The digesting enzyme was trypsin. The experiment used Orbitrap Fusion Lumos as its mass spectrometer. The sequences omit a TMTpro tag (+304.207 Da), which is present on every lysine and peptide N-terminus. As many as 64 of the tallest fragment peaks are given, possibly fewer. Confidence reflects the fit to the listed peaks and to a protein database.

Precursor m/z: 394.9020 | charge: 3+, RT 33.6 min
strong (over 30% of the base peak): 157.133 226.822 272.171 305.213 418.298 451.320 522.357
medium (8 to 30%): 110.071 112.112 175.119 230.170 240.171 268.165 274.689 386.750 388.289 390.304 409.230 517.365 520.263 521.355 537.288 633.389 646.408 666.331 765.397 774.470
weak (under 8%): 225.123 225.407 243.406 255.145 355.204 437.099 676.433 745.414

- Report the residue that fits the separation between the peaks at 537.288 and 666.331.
  Between the peaks lies a gap of 129.043, matching glutamine (Q) with deamidation, for which the residue mass is 129.043.

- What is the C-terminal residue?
  R, that is, arginine.

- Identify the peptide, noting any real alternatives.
  LVQ(deam)QHPR
Confidence: confident

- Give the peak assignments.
  110.071: immonium H; 175.119: y1; 255.145: y2-NH3; 272.171: y2; 305.213: cleaved tag; 390.304: a1; 409.230: y3; 418.298: b1; 517.365: b2; 520.263: y4-NH3; 537.288: y4; 646.408: b3; 666.331: y5; 765.397: y6; 774.470: b4

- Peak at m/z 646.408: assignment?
  The ion b3 accounts for m/z 646.408: the first 3 residues (LVQ), charge 1+.